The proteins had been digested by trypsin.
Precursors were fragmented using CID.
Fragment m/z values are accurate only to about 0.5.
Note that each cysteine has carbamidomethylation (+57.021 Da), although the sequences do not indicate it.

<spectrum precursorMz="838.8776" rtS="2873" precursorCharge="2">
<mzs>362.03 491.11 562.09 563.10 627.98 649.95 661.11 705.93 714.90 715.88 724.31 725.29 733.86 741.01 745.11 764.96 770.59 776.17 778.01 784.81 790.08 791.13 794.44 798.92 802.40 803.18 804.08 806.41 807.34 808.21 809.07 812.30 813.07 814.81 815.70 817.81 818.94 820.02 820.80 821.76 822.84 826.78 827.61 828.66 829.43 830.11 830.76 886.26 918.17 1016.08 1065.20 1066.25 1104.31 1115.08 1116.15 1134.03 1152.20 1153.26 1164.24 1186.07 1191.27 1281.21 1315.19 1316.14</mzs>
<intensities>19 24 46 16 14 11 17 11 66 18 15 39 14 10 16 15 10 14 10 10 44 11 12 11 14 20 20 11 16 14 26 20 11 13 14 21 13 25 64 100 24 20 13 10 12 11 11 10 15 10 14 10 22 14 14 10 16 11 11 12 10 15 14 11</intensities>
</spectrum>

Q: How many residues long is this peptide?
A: Length: 14 residues.

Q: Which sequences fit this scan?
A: TFM(+15.99)ESFQEVAESQK [confident, 99%]

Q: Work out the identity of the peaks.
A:
y3+: 362.03
y4+: 491.11
y5+: 562.09
y6+: 661.11
y7+: 790.08
y8+: 918.17
y9+: 1065.20
y10+: 1152.20
y11+: 1281.21
y12++: 714.90
b8+: 1016.08
b9+: 1115.08
b11+: 1315.19
b6-H2O+: 741.01
y5+ 13C: 563.10
y7+ 13C: 791.13
y9+ 13C: 1066.25
y10+ 13C: 1153.26
b11+ 13C: 1316.14